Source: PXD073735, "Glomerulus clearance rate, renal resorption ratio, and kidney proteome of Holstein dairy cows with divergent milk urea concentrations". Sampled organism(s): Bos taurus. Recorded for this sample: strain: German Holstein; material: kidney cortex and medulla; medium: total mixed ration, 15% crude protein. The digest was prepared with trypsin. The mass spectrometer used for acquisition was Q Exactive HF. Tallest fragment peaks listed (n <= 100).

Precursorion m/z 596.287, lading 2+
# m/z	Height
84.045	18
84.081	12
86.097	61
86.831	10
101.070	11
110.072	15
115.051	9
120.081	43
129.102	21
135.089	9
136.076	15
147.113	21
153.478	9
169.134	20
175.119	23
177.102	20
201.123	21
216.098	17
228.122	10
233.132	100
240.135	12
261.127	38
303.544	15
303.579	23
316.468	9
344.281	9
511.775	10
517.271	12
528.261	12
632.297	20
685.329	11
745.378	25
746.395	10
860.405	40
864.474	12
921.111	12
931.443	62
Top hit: M[+15.9949]LADLDDLNR
Probability correct: 0.99
Theoretical neutral mass: 1190.5601 Da
Share of listed intensity explained: 48%
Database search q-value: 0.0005
From protein: FYVE and coiled-coil domain autophagy adaptor 1 (FYCO1, A0AAA9SH98)
Residues: 1103-1112
Species: Bos taurus
Fragment annotation: imm L/I 86.097; y_1 175.119; a_2 233.132; b_2 261.127; y_4 517.271; y_5 632.297; y_6 745.378; y_7 860.405; y_8 931.443